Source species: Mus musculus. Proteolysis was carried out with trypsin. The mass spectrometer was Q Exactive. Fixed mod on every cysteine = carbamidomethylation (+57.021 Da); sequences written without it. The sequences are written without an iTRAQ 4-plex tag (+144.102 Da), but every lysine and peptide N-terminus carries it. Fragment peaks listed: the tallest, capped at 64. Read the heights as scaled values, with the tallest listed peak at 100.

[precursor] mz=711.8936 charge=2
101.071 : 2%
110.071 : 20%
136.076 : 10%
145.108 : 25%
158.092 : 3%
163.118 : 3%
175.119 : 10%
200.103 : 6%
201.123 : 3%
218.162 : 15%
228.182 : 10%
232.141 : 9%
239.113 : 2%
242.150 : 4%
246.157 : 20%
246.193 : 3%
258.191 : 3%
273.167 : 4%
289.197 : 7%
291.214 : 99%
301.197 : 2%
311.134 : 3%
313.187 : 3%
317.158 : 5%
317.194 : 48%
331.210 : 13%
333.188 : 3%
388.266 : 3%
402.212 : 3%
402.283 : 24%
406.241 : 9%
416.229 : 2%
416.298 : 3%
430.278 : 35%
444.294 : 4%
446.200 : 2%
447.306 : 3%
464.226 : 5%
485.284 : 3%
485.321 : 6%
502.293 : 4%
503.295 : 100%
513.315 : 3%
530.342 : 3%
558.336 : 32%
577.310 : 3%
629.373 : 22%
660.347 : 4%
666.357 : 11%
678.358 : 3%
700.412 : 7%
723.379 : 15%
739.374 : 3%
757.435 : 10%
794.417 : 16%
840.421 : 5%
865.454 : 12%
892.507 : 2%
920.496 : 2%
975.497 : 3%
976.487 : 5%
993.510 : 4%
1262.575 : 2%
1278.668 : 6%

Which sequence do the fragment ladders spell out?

Precursor m/z = 711.8936, charge = 2+, neutral mass = 1421.773 Da.

y series, read from the C-terminus, beginning at water plus a proton (19.018):
y1 291.214: +272.196 = K(+144.10)
y2 406.241: +115.027 = D
y3 503.295: +97.054 = P
y4 666.357: +163.062 = Y
y5 723.379: +57.022 = G
y6 794.417: +71.038 = A
y7 865.454: +71.037 = A
y8 993.510: +128.056 = Q
Taking the last y ion from MH+ leaves 429.27 = a gap, not read here

The b ladder begins at 1.007 (a proton) and is read from the N-terminus:
b1 246.157: +245.150 = T with the terminal +144.10
b2 317.194: +71.037 = A
b3 430.278: +113.084 = L/I
b4 558.336: +128.058 = Q
b5 629.373: +71.037 = A
b6 700.412: +71.039 = A
b7 757.435: +57.023 = G
b8 920.496: +163.061 = Y
From the last b ion to the whole peptide (MH+, less water): 484.27 = a gap, not read here

matched_peptide = TAIQAAGYPDK; calculated_mass = 1421.776 Da. Telling L from I takes more than these masses.

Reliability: 99%
Marked peaks: y3 at 503.295; y1 at 291.214; b2 at 317.194; b3 at 430.278; b4 at 558.336; tag ion at 145.108; a3 at 402.283; b5 at 629.373; b1 at 246.157; y6 at 794.417; y5 at 723.379; a1 at 218.162; y7 at 865.454; y4 at 666.357; b7 at 757.435; Y immonium at 136.076; y2 at 406.241; b6 at 700.412; a2 at 289.197; int. QA at 200.103; y8-NH3 at 976.487; int. IQ at 242.150; y8 at 993.510; a4 at 530.342; y8-H2O at 975.497; y3-H2O at 485.284; int. AIQ at 313.187; Q immonium at 101.071; b8 at 920.496